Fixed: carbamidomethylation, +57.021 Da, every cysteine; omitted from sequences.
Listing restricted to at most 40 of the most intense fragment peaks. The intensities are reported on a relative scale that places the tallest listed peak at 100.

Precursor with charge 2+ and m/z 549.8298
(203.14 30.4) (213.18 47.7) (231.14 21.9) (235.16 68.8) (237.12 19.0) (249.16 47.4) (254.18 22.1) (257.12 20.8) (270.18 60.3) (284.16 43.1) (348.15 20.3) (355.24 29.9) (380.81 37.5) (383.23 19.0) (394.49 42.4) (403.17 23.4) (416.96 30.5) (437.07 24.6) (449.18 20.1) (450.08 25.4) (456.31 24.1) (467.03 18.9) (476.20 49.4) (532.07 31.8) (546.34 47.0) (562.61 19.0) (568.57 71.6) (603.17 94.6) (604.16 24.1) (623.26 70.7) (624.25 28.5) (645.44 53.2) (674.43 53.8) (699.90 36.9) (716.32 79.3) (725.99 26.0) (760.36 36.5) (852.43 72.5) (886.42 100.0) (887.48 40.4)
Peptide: VIGLLGPTGSGK
Posterior probability: 0.99
Calculated mass: 1097.6445 Da | Precursor mass error: +0.5 ppm | Share of listed intensity explained: 36% | Protein: Uncharacterized ABC transporter ATP-binding protein YknU (yknU, O31707) | Position in protein: 364-375 | Taxon: Bacillus subtilis | Observed mass: 1097.645 Da
Peak labels:
(203.14 30.4)[n/a] (213.18 47.7)[b2] (231.14 21.9)[n/a] (235.16 68.8)[n/a] (237.12 19.0)[n/a] (249.16 47.4)[n/a] (254.18 22.1)[n/a] (257.12 20.8)[n/a] (270.18 60.3)[b3] (284.16 43.1)[n/a] (348.15 20.3)[y4] (355.24 29.9)[a4] (380.81 37.5)[n/a] (383.23 19.0)[b4] (394.49 42.4)[n/a] (403.17 23.4)[n/a] (416.96 30.5)[n/a] (437.07 24.6)[n/a] (449.18 20.1)[y5] (450.08 25.4)[n/a] (456.31 24.1)[n/a] (467.03 18.9)[n/a] (476.20 49.4)[n/a] (532.07 31.8)[n/a] (546.34 47.0)[y6] (562.61 19.0)[n/a] (568.57 71.6)[n/a] (603.17 94.6)[y7] (604.16 24.1)[y7+i] (623.26 70.7)[n/a] (624.25 28.5)[n/a] (645.44 53.2)[n/a] (674.43 53.8)[n/a] (699.90 36.9)[n/a] (716.32 79.3)[y8] (725.99 26.0)[n/a] (760.36 36.5)[n/a] (852.43 72.5)[n/a] (886.42 100.0)[y10] (887.48 40.4)[y10+i]

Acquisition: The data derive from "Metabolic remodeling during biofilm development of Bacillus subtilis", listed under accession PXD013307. The sample is from Bacillus subtilis subsp. subtilis NCIB 3610 = ATCC 6051 = DSM 10. Experimental condition: strain: NCIB 3610; material: pellicle biofilm cells; time: 32 h. Protein cleavage by trypsin. Fragmentation type: HCD. Fragments were measured at unit resolution, so match them within 0.5 m/z.